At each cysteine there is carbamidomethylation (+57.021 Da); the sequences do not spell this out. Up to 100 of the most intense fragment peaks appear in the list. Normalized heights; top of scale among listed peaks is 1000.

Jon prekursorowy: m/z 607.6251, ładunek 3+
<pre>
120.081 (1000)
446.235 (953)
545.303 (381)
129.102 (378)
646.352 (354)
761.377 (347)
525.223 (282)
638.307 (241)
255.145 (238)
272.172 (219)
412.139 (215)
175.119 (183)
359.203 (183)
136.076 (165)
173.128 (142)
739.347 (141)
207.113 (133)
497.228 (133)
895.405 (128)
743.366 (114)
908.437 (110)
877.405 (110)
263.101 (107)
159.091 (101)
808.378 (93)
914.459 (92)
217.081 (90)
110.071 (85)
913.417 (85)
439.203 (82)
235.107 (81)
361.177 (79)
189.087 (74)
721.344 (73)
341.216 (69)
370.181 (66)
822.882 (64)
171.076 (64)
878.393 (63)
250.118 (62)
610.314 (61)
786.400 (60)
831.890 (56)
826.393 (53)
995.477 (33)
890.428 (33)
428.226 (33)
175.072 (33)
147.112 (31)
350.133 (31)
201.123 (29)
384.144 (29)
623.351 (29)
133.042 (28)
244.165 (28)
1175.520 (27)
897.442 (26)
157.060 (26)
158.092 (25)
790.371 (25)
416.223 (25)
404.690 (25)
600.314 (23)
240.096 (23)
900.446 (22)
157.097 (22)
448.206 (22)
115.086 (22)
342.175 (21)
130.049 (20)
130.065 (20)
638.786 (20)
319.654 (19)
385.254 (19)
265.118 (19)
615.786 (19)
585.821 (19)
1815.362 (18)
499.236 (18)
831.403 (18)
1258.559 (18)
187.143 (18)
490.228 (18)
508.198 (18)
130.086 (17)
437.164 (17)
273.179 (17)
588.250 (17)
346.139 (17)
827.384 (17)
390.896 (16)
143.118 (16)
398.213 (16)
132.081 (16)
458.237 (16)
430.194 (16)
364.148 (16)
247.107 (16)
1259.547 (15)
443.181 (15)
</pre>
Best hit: CGGHILTSSFDTVSSPR
Conf.: almost certain, 99%
Calculated monoisotopic mass: 1819.8523 Da; Intensity explained: 78%; Cleavages seen: 13 of 16; Protein: Cubilin (CUBN, O60494); Observed mass: 1819.853 Da
Assigned peaks: 175.12 is y1 | 272.17 is y2 | 359.20 is y3 | 446.24 is y4 | 545.30 is y5 | 646.35 is y6 | 761.38 is y7 | 908.44 is y8 | 995.48 is y9 | 412.14 is b4 | 525.22 is b5 | 638.31 is b6 | 319.65 is b6^2 | 739.35 is b7 | 370.18 is b7^2 | 826.39 is b8 | 913.42 is b9 | 1175.52 is b11 | 638.79 is b12^2 | 158.09 is y1-NH3 | 255.15 is y2-NH3 | 342.18 is y3-NH3 | 428.23 is y4-H2O | 743.37 is y7-H2O | 890.43 is y8-H2O | 721.34 is b7-H2O | 361.18 is b7-H2O^2 | 808.38 is b8-H2O | 404.69 is b8-H2O^2 | 895.41 is b9-H2O | 448.21 is b9-H2O^2 | 1258.56 is b12-H2O | 133.04 is a1 | 384.14 is a4 | 497.23 is a5 | 610.31 is a6 | 157.06 is int SS-H2O | 171.08 is int TS-H2O | 173.13 is int TV-CO | 175.07 is int SS | 189.09 is int TS | 201.12 is int TV | 207.11 is int SF-CO | 217.08 is int DT | 235.11 is int SF | 263.10 is int FD | 346.14 is int FDT-H2O | 350.13 is int SFD | 364.15 is int FDT | 437.16 is int SSFD | 110.07 is Imm-H | 120.08 is Imm-F

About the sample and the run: Derived from Homo sapiens. Experimental condition: material: urine; clinical group: healthy; extract: protein fraction (ultrafiltration retentate, digested); fraction: fraction 6; method: LC-MS/MS, Q Exactive. Acquired with HCD fragmentation.